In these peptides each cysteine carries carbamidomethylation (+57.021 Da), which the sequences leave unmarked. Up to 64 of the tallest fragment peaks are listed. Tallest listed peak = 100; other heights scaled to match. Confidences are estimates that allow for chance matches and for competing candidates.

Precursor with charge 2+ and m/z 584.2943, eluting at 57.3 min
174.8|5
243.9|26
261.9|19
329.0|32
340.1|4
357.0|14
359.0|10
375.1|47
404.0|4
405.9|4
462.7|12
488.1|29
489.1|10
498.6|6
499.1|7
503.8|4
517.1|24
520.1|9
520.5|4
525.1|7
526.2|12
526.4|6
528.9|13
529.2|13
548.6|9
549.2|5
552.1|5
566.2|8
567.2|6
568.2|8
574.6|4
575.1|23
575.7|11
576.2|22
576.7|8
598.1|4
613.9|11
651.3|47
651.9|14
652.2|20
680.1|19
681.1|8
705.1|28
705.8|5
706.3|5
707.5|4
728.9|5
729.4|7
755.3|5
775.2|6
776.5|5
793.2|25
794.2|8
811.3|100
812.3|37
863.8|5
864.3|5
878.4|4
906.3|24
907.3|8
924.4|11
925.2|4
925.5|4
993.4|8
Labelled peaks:
  811.3 y6
  651.3 y5
  375.1 y3
  812.3 y6 13C
  329.0 a4
  488.1 y4
  243.9 b3
  793.2 b7
  906.3 b8
  517.1 b5
  575.1 parent-H2O^2+
  261.9 y2
  680.1 b6
  357.0 b4
  462.7 y7^2+
  924.4 y7
  489.1 y4 13C
  548.6 y9^2+
  520.1 y8^2+
  993.4 b9
  681.1 b6 13C
  499.1 b5-H2O
  775.2 b7-H2O
  878.4 a8
  925.2 y7 13C
Proposed sequence: AGDLCYILSR (0.50); alternatively AGDICYILSR (0.50)
The sequence fits with Ile and with Leu.

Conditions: Organism: Rhizobium cf. leguminosarum. Sample details: material: whole cell lysate; treatment: sulfoquinovose. Cleaved with trypsin. The instrument was LTQ Orbitrap Elite, and the fragmentation method was CID. Fragment m/z values are accurate only to about 0.5.